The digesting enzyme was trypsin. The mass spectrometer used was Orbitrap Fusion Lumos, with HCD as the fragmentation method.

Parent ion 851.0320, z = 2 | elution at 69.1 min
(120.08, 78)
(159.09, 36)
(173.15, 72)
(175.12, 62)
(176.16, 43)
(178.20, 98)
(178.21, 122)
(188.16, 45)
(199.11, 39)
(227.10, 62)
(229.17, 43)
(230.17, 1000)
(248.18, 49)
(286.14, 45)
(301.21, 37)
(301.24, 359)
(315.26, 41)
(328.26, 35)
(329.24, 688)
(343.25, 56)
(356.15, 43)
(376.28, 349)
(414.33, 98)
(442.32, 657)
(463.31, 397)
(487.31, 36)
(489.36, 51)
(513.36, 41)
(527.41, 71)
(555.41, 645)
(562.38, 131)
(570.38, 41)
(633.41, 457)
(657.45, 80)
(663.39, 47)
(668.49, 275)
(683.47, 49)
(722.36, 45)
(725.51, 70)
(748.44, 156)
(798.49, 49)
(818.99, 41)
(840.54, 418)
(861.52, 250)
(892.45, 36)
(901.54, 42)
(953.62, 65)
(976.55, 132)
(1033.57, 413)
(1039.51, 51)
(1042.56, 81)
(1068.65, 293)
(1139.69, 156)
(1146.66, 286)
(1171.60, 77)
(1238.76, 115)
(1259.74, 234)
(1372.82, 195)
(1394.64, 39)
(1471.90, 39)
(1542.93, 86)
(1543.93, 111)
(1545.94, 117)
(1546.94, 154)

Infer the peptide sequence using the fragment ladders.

For precursor m/z 851.0320 and charge 2+: neutral mass 1700.049 Da.

For the y series, read from the C-terminus and start from water plus a proton (19.018):
y1 376.28: +357.26 = K(+229.16)
y2 463.31: +87.03 = S
y3 562.38: +99.07 = V
y4 633.41: +71.03 = A
y5 748.44: +115.03 = D
y6 861.52: +113.08 = L/I
y7 976.55: +115.03 = D
y8 1033.57: +57.02 = G
y9 1146.66: +113.09 = L/I
y10 1259.74: +113.08 = L/I
y11 1372.82: +113.08 = L/I
From: last y ion; to: whole peptide (MH+); difference: 328.24 = V with the terminal +229.16

The b ions, taken from the N-terminus, build up from a proton (1.007):
b1 329.24: +328.23 = V with the terminal +229.16
b2 442.32: +113.08 = L/I
b3 555.41: +113.09 = L/I
b4 668.49: +113.08 = L/I
b5 725.51: +57.02 = G
b6 840.54: +115.03 = D
b7 953.62: +113.08 = L/I
b8 1068.65: +115.03 = D
b9 1139.69: +71.04 = A
b10 1238.76: +99.07 = V
Subtracting water and the last b ion from MH+: 444.29 = tentatively K(+229.16) + S, order unknown

Assigned peptide [TMT6plex]-VILLGDIDAVSK[TMT6plex], theoretical mass 1700.049 Da. The steps do not tell L from I, so the letters chosen there are not shown by the ladders.

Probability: 99%
Peak assignments:
mz,ion
230.17,intact tag
286.14,internal LGD
301.24,a1
329.24,b1
376.28,y1
414.33,a2
442.32,b2
463.31,y2
527.41,a3
555.41,b3
562.38,y3
633.41,y4
668.49,b4
725.51,b5
748.44,y5
840.54,b6
861.52,y6
953.62,b7
976.55,y7
1033.57,y8
1068.65,b8
1139.69,b9
1146.66,y9
1238.76,b10
1259.74,y10
1372.82,y11